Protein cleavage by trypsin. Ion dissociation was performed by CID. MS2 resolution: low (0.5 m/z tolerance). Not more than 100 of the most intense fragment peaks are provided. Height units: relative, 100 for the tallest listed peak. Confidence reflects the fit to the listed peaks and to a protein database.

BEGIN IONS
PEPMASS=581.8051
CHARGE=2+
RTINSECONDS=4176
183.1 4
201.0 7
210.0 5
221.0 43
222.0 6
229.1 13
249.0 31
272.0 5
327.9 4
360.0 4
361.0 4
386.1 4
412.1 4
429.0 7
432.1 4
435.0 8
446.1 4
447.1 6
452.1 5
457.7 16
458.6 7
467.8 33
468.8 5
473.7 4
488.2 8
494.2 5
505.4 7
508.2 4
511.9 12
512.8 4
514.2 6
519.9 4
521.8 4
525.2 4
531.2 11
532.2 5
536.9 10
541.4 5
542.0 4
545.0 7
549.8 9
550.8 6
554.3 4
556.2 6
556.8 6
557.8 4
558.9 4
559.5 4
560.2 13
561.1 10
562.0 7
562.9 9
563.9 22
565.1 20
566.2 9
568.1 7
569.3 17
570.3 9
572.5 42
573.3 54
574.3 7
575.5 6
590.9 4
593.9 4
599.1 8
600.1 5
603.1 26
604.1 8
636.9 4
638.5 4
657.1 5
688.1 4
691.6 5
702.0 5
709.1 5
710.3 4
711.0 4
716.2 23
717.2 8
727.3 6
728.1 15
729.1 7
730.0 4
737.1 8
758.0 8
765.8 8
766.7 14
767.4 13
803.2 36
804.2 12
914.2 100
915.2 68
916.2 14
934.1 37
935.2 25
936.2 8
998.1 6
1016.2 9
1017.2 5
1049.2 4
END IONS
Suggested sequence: LDMSLDDLIK 0.75; alternatively LDMSLDDIIK 0.20
Annotation, assuming the first: prec-H2O^2+ (572.5) | y8 (934.1) | y7 (803.2) | y8^2+ (467.8) | y5 (603.1) | y8 isotope (935.2) | y6 (716.2) | b2 (229.1) | b5 (560.2) | y7 isotope (804.2) | b9 (1016.2) | y4 (488.2) | y6 isotope (717.2) | y5 isotope (604.1) | b4-H2O (429.0) | a2 (201.0) | b4 (447.1) | b9 isotope (1017.2) | b6-H2O (657.1) | b3 (360.0) | b5-H2O (542.0)